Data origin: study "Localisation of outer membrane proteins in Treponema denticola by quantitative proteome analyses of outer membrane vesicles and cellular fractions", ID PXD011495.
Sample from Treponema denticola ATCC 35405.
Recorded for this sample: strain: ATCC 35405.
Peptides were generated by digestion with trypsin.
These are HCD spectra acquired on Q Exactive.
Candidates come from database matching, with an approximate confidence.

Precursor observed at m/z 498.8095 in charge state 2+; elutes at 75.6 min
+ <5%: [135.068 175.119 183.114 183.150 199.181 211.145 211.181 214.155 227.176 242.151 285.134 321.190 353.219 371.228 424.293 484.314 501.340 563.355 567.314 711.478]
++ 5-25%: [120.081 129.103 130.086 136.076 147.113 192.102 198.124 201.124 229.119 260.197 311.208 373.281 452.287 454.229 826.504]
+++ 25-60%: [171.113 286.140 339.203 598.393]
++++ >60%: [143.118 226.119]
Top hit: GLDIPQILK - 0.99
Modifications: none
Elemental formula: C46H81N11O13
Bond coverage: 7 of 8
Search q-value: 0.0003
From protein: Glutamate dehydrogenase (gdhA, Q73P03)
Protein positions: 249-257
Order not shown by the fragments: G1-L2
Identified fragments:
ion	m/z
y1	147.113
y2	260.197
y3	373.281
y4	501.340
y5	598.393
y6	711.478
y7	826.504
b2	171.113
b3	286.140
y1-18	129.103
y1-17	130.086
y4-17	484.314
a2	143.118
internal IP-28	183.150
internal PQ-28	198.124
internal IL-28	199.181
internal LD-28	201.124
internal IP	211.145
internal QI-28	214.155
internal PQ	226.119
internal IL	227.176
internal LD	229.119
internal QI	242.151
internal IPQ	339.203
internal IPQI	452.287
internal DIPQ	454.229